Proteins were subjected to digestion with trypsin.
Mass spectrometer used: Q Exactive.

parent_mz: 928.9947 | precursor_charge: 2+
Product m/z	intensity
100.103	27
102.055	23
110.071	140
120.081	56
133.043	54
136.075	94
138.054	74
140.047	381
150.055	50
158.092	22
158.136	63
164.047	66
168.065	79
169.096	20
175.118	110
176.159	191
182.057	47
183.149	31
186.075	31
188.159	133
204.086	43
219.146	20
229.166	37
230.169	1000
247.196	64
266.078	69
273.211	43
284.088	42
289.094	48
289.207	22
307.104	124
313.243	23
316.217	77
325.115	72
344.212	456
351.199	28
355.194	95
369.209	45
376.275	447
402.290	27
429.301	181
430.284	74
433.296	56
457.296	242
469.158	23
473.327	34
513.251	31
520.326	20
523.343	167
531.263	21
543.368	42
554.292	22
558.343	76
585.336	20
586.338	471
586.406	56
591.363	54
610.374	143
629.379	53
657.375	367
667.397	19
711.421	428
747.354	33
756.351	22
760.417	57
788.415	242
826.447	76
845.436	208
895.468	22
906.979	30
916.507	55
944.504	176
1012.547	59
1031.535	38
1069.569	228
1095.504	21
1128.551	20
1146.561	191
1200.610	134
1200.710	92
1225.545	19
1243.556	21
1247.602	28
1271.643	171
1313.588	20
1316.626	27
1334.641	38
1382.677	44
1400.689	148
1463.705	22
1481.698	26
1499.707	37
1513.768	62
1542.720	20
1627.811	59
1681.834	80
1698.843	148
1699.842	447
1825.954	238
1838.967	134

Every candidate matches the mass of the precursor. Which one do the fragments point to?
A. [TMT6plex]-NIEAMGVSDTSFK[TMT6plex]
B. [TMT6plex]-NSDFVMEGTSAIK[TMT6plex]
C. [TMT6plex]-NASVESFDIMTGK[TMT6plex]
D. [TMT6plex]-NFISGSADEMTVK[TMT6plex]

A, [TMT6plex]-NIEAMGVSDTSFK[TMT6plex].

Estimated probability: 0.99
Ion assignments: y1 at 376.28, y2 at 523.34, y3 at 610.37, y4 at 711.42, y5 at 826.45, y7 at 1012.55, y8 at 1069.57, y9 at 1200.61, y10 at 1271.64, y11 at 1400.69, y12 at 1513.77, b1 at 344.21, b2 at 457.30, b3 at 586.34, b4 at 657.38, b5 at 788.42, b6 at 845.44, b7 at 944.50, b8 at 1031.54, b9 at 1146.56, b10 at 1247.60, b11 at 1334.64, b12 at 1481.70, y6-H2O at 895.47, y11-H2O at 1382.68, b9-H2O at 1128.55, b11-H2O at 1316.63, b12-H2O at 1463.71, a1 at 316.22, a2 at 429.30, a3 at 558.34, a4 at 629.38, a5 at 760.42, a7 at 916.51, imm E at 102.06, imm F at 120.08, whole tag at 230.17